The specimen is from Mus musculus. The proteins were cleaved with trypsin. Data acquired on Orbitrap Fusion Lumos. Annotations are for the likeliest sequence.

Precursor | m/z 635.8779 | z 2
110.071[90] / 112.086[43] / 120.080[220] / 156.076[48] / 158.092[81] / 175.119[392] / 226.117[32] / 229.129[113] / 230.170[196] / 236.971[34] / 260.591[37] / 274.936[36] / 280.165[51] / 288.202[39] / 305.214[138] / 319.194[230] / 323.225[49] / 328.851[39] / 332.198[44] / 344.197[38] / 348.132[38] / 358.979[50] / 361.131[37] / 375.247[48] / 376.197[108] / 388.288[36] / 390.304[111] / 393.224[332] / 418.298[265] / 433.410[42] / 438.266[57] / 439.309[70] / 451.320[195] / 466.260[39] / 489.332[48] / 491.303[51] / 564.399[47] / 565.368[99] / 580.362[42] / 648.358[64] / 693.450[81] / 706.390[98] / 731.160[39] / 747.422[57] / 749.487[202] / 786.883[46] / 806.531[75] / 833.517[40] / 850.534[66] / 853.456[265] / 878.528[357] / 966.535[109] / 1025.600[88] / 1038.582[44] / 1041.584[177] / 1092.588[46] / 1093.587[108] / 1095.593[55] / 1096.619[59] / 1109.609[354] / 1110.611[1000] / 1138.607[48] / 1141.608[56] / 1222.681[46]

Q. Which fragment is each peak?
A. 175.119 -> y1, 393.224 -> y3, 706.390 -> y6, 853.456 -> y7, 418.298 -> b1, 565.368 -> b2, 749.487 -> b4, 878.528 -> b5, 1025.600 -> b6, 158.092 -> y1-17, 229.129 -> y2-17, 376.197 -> y3-17, 390.304 -> a1, 850.534 -> a5, 332.198 -> int(FAL), 112.086 -> R-17 immonium, 120.080 -> F immonium, 305.214 -> tag ion

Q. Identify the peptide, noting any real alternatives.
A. (tmtpro)-LFALEFAR
Reliability: 0.99

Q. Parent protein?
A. Retinol dehydrogenase 10 (Rdh10, Q8VCH7), residues 51 to 58.

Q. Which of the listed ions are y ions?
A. y1, y3, y6 and y7.